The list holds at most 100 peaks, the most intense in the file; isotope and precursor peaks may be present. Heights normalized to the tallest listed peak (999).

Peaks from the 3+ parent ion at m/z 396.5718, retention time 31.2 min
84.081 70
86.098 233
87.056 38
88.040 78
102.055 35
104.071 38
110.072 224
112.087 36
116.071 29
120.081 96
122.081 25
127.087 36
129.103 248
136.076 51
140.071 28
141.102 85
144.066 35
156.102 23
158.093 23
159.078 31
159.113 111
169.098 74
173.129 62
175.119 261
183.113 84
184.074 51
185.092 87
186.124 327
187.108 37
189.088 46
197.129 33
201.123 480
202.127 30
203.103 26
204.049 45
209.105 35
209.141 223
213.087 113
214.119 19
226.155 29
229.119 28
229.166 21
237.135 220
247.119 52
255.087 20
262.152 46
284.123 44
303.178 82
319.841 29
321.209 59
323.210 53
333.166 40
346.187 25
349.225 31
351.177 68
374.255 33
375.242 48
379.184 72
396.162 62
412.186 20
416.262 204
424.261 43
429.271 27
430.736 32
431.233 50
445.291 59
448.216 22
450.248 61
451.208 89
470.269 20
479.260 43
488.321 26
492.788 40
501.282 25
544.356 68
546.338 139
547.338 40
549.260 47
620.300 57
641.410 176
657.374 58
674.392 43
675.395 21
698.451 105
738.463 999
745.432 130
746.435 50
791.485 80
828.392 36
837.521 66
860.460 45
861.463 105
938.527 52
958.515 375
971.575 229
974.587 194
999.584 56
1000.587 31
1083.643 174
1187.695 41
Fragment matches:
- 175.119: y_1
- 303.178: y_2
- 416.262: y_3
- 544.356: y_4
- 641.410: y_5
- 321.209: y_5²⁺
- 738.463: y_6
- 837.521: y_7
- 974.587: y_8
- 214.119: b_2
- 351.177: b_3
- 450.248: b_4
- 158.093: y_1-NH3
- 333.166: b_3-H2O
- 87.056: a_1
- 186.124: a_2
- 1187.695: precursor
- 323.210: int PPK
- 84.081: Imm-K-NH3
- 86.098: Imm-L/I
- 110.072: Imm-H
- 112.087: Imm-R-NH3
Likeliest peptide: NVHVPPKIQR
Confidence: very strong, 99%
Modifications: none
Precursor mass error: +0.1 ppm
Cleavages seen: 8 of 9
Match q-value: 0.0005
Source protein: Hemicentin-1 (HMCN1, Q96RW7)
Species: Homo sapiens
Neutral mass: 1186.694 Da
Stretches of unproven order: N1-V2
Looks chimeric with: DLPDAQTAAKR, 3+, precursor 395.88. Ions: b_2 229.119, y_4 445.291, y_5 546.338, y_6 674.392, y_7 745.432, y_8 860.460

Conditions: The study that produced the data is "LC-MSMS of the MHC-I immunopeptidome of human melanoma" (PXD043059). Source organism: Homo sapiens. Experimental condition: extract: MHC class I immunoprecipitated peptides. Undigested sample; no protease applied. Instrument = orbitrap.